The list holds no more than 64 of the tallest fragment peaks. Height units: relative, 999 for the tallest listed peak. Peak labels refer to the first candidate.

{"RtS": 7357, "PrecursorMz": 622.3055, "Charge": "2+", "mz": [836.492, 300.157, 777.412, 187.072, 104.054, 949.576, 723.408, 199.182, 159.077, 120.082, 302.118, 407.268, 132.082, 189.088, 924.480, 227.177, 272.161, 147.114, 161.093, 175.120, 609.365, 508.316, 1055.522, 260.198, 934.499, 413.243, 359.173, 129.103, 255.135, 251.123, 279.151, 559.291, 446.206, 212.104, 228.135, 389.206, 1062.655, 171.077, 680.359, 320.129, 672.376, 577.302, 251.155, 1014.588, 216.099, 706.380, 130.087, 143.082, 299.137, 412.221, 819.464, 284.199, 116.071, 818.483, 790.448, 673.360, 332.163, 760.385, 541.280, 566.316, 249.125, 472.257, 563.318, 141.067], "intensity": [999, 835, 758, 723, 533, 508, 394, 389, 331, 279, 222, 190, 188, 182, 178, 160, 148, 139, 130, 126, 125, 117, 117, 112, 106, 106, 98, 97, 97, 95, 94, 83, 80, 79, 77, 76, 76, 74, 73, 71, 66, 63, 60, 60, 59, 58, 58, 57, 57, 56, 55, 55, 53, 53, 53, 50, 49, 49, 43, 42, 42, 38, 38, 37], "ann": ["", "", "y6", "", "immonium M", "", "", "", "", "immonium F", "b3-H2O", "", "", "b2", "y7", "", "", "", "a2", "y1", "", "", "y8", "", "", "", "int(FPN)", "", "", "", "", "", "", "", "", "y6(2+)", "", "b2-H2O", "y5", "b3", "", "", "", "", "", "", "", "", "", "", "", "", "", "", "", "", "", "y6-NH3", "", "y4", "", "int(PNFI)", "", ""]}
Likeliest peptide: TSMFPNFIMR (confidence 0.99)
Modifications: none
Molecular formula: C56H86N14O14S2
Calculated mass: 1242.5889 Da
Organism: Candida albicans

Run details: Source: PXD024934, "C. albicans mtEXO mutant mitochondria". In terms of species, the sample is from Candida albicans. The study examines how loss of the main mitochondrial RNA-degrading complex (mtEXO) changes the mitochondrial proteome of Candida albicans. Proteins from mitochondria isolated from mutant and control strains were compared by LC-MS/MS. The protease here was trypsin. MS2 spectra: HCD, acquired on LTQ Orbitrap Elite.